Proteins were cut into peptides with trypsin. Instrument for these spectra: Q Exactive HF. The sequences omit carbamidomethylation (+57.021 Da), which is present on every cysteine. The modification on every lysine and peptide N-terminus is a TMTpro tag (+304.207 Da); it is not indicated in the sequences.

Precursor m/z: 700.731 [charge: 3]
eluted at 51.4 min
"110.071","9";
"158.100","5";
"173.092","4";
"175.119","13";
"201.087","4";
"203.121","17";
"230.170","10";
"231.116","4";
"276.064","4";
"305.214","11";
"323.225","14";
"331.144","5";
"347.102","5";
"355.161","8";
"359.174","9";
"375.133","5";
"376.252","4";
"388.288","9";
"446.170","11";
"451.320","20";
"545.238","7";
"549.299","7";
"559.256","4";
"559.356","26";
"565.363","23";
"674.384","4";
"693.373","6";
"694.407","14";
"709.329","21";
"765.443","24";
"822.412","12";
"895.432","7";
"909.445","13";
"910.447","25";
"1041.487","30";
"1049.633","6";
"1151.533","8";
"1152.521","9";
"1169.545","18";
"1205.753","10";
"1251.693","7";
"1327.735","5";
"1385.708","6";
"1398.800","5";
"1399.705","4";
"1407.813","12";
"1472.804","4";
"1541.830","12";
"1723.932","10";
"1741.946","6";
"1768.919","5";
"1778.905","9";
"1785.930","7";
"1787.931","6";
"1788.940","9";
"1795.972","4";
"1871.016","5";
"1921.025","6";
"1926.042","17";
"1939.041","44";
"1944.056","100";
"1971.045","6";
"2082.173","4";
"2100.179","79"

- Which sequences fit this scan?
  ATTDSDKVDLSIAR, probability 0.99

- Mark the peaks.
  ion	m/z
y(1)+	175.119
tag ion	305.214
b(1)+	376.252
y(5)+	559.356
y(6)+	674.384
b(4)+	693.373
b(6)+	895.432
y(8)+	1205.753
b(7)+	1327.735
y(10)+	1407.813
b(9)+	1541.830
b(11)-H2O+	1723.932
b(11)+	1741.946
p+	2100.179

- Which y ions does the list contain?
  y1, y5, y6, y8 and y10.